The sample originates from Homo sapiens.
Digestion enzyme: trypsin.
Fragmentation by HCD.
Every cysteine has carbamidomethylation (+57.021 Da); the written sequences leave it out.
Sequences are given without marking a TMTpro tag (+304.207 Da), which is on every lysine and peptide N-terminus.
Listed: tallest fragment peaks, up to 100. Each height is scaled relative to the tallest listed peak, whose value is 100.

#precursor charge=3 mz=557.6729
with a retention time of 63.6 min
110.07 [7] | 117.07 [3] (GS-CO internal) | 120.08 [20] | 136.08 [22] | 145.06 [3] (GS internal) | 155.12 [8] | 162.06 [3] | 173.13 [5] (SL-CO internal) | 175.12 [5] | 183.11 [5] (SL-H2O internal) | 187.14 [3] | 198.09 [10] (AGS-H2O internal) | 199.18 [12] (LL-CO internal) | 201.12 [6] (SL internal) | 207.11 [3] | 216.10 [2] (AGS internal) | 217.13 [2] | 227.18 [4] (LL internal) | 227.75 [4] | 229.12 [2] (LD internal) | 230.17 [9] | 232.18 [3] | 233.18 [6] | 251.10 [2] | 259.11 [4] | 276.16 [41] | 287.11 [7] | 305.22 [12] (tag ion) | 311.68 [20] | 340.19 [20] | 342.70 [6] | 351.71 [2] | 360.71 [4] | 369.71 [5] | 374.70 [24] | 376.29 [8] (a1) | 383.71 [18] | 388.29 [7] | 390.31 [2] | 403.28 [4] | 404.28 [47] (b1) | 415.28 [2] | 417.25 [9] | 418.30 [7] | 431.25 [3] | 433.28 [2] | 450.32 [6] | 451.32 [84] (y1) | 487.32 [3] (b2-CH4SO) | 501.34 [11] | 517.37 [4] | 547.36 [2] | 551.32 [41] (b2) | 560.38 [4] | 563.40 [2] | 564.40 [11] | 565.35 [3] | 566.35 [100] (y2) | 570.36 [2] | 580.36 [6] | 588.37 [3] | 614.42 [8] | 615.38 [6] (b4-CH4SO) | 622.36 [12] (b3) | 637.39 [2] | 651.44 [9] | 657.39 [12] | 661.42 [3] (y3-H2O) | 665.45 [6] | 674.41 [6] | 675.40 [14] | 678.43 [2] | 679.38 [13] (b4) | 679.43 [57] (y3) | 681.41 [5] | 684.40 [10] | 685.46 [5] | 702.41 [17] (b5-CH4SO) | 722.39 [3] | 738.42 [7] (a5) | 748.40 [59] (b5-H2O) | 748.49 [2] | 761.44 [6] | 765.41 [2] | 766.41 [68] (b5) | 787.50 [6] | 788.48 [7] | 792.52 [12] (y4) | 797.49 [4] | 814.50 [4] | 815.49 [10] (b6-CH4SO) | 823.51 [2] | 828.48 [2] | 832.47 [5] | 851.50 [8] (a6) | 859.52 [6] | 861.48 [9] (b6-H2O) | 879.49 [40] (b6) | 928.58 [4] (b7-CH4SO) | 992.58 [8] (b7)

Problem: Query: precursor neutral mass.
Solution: 1669.997 Da. Working: subtract the proton mass 1.00728 from the m/z, then multiply by 3.

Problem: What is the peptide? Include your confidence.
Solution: VM[+15.9949]AGSLLLDK - 0.99

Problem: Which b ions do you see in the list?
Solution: b1, b2, b3, b4, b5, b6 and b7.

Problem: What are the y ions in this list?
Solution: y1, y2, y3 and y4.

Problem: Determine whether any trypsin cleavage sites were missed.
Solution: None were missed.

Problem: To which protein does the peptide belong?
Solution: Cytoplasmic FMR1-interacting protein 1 (CYFIP1, Q7L576), residues 716 to 725.